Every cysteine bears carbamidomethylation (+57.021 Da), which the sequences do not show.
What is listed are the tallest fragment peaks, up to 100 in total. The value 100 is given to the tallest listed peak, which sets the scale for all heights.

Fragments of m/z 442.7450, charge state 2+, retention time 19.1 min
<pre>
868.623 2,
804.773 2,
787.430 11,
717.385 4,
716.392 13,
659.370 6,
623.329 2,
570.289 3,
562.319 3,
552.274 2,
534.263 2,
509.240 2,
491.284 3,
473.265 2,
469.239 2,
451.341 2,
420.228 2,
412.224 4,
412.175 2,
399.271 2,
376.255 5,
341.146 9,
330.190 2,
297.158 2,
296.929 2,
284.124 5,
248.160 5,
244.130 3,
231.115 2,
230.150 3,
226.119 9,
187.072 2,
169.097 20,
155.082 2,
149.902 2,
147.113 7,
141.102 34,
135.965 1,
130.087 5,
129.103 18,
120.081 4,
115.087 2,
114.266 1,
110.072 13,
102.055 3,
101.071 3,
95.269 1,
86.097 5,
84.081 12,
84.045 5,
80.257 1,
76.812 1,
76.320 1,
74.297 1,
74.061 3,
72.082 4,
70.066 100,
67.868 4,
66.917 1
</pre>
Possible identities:
- PAGPADKTK, 99%
Elemental formula: C38H65N11O13
Precursor error: -1.0 ppm
Intensity explained: 76%
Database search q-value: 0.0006
Termini: one end was not made by the enzyme
Order taken from the database: none
Peak identities:
70.07 immonium P
74.06 immonium T
84.08 immonium K-NH3
129.10 y1-H2O
130.09 y1-NH3
141.10 a2
147.11 y1
155.08 internal GP
169.10 b2
187.07 internal AD
226.12 b3
230.15 y2-H2O
244.13 internal DK
248.16 y2
284.12 internal PAD
297.16 internal AGPA
330.19 y6++
341.15 internal GPAD
376.26 y3
491.28 y4
509.24 b6
562.32 y5
659.37 y6
716.39 y7
787.43 y8

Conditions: The enzyme used for digestion was trypsin. The measurements used Q Exactive as the mass spectrometer and HCD for fragmentation.